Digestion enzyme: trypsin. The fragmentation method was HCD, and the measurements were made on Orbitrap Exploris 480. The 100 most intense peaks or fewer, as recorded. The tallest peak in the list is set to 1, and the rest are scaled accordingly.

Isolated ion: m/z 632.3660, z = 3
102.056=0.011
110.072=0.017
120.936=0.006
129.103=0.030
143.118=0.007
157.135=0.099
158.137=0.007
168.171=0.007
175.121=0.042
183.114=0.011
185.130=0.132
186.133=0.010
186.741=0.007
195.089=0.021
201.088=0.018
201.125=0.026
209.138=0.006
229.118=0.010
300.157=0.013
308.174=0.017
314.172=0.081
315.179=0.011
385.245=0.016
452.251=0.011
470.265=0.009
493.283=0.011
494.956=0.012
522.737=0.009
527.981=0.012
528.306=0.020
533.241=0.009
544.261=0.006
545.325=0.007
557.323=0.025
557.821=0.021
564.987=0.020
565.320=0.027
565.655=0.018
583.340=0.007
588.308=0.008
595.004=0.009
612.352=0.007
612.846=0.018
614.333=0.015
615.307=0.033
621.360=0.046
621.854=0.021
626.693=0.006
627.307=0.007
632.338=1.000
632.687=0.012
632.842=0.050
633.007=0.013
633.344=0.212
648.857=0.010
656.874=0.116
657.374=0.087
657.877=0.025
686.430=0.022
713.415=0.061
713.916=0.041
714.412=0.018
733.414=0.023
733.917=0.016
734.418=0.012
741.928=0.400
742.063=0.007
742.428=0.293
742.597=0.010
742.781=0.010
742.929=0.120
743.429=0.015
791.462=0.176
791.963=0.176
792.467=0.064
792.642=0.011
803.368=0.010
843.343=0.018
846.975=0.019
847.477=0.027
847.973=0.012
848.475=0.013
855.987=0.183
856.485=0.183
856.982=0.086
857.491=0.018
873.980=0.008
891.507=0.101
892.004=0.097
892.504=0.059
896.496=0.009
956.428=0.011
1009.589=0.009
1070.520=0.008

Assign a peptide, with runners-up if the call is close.
LAEVGLAQSPKDRELLR - 99%

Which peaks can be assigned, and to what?
741.928 y13^2, 742.428 y13^2 M+1, 855.987 y15^2, 856.485 y15^2 M+1, 791.462 y14^2, 791.963 y14^2 M+1, 185.130 b2, 742.929 y13^2 M+2, 656.874 y11^2, 891.507 y16^2, 157.135 a2, 892.004 y16^2 M+1, 657.374 y11^2 M+1, 856.982 y15^2 M+2, 314.172 b3, 792.467 y14^2 M+2, 713.415 y12^2, 892.504 y16^2 M+2, 621.360 y10^2, 175.121 y1, 713.916 y12^2 M+1, 847.477 y15-NH3^2, 201.125 internal EV-CO, 557.323 y9^2, 657.877 y11^2 M+2, 733.414 y13-NH3^2, 686.430 y5, 557.821 y9^2 M+1, 846.975 y15-H2O^2, 714.412 y12^2 M+2, 612.846 y10-NH3^2, 857.491 y15^2 M+3, 201.088 internal AE, 733.917 y13-NH3^2 M+1, 743.429 y13^2 M+3, 848.475 y15-NH3^2 M+2, 300.157 internal AEV, 734.418 y13-NH3^2 M+2, 847.973 y15-NH3^2 M+1, 452.251 b5-H2O, 315.179 b3 M+1, 102.056 immonium E, 229.118 internal EV, 186.133 b2 M+1, 470.265 b5, 1009.589 y8-NH3, 612.352 y10-H2O^2, 583.340 b6, 158.137 a2 M+1, 626.693 precursor-NH3^3

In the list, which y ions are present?
y1, y5, y9, y10, y11, y12, y13, y14, y15 and y16.

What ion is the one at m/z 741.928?
Identity of m/z 741.928: y13^2 - the last 13 residues (GLAQSPKDRELLR), charge 2+.

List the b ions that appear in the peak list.
b2, b3, b5 and b6.